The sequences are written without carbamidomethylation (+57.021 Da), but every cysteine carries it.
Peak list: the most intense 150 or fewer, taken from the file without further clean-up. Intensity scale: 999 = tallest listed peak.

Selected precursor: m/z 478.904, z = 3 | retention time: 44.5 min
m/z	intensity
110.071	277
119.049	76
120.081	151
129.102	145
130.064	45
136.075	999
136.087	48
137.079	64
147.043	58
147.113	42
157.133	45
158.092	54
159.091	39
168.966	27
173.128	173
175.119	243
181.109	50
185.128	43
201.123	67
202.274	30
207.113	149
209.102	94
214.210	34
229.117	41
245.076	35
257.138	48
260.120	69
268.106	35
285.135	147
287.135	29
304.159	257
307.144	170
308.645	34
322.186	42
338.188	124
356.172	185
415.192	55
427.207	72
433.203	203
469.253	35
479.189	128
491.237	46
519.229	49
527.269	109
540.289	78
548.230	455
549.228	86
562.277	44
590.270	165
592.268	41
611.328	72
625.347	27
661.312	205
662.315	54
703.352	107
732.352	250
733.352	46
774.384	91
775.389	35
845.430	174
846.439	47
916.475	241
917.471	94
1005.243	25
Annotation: 175.12 = y1; 304.16 = y2; 433.20 = y3; 548.23 = y4; 661.31 = y5; 732.35 = y6; 845.43 = y7; 916.48 = y8; 527.27 = y9 2+; 519.23 = b4; 260.12 = b4 2+; 590.27 = b5; 703.35 = b6; 774.38 = b7; 158.09 = y1-NH3; 287.14 = y2-NH3; 415.19 = y3-H2O; 207.11 = a2; 491.24 = a4; 562.28 = a5; 157.13 = int AL-CO; 181.11 = int HA-CO; 185.13 = int AL; 201.12 = int LD-CO; 209.10 = int HA; 229.12 = int LD; 245.08 = int DE; 257.14 = int FH-CO; 285.14 = int FH; 322.19 = int HAL; 356.17 = int AFH; 427.21 = int AFHA; 469.25 = int FHAL; 110.07 = H immonium; 120.08 = F immonium; 136.08 = Y immonium; 137.08 = Y immonium iso1; 662.32 = y5 iso1; 733.35 = y6 iso1; 775.39 = b7 iso1; 846.44 = y7 iso1; 917.47 = y8 iso1
Assignment: YAFHALALDEER 0.99
Modified residues: none
Calculated mass: 1433.6939 Da
Share of listed intensity explained: 79%
From protein: T6SS Phospholipase effector Tle1-like catalytic domain-containing protein (ASPBRDRAFT_167625, A0A1L9V2E8)
Residues: 206-217
Stretches of unproven order: Y1-F3

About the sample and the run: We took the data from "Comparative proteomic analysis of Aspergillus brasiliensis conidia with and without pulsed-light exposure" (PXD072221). Sample: Aspergillus brasiliensis CBS 101740. The sample: strain: CBS 101740; material: conidia; treatment: untreated control; dose: 0 J/cm2. Digestion enzyme: trypsin. Instrument | Q Exactive HF.